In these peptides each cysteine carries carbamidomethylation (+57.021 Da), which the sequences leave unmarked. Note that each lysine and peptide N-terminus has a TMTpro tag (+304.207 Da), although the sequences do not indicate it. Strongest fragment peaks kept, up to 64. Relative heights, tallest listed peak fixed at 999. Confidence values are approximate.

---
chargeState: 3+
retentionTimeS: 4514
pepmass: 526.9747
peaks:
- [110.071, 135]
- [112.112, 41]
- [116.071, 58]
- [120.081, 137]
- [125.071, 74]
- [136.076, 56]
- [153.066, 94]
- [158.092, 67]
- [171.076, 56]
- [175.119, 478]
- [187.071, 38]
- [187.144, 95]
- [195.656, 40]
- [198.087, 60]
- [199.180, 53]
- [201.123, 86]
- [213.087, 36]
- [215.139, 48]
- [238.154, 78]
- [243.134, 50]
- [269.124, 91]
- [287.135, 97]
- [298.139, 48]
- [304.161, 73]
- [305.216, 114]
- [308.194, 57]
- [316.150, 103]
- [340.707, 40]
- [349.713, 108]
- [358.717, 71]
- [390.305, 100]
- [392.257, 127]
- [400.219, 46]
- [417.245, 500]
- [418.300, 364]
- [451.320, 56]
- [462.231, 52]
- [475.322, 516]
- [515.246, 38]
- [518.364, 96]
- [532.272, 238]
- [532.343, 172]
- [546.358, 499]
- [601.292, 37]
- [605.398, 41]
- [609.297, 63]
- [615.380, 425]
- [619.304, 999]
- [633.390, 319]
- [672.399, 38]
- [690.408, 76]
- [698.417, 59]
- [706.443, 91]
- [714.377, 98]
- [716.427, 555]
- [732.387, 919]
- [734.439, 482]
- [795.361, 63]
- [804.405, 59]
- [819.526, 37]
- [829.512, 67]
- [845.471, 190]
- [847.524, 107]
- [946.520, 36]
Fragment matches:
175.119 y1 +R
304.161 y2 +E
417.245 y3 +I
532.272 y4 +D
619.304 y5 +S
732.387 y6 +L
845.471 y7 +L
946.520 y8 +T
418.300 b1 +I
475.322 b2 +G
546.358 b3 +A
633.390 b4 +S
734.439 b5 +T
847.524 b6 +L
158.092 y1-17
287.135 y2-17
400.219 y3-17
515.246 y4-17
601.292 y5-18
714.377 y6-18
615.380 b4-18
716.427 b5-18
829.512 b6-18
390.305 a1
518.364 a3
605.398 a4
706.443 a5
819.526 a6
187.144 TL-28 internal
201.123 LS internal
215.139 TL internal
243.134 IE internal
298.139 LSD-18 internal
316.150 LSD internal
305.216 whole tag
Candidates, best first:
1) IGASTLLSDIER (99%)
Modifications: only the fixed ones
Chemical formula: C62[13C]7H120N16[15N]2O23
Explained intensity: 79%
Cleavages seen: 11 of 11
Protein: Deoxyribose-phosphate aldolase (DERA, Q9Y315)
Protein's organism: Homo sapiens
Observed mass: 1577.902 Da

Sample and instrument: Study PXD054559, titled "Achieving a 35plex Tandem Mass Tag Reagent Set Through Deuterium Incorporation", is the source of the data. The sample was taken from Homo sapiens. Experimental condition: material: cells. Digested with trypsin. These are HCD spectra.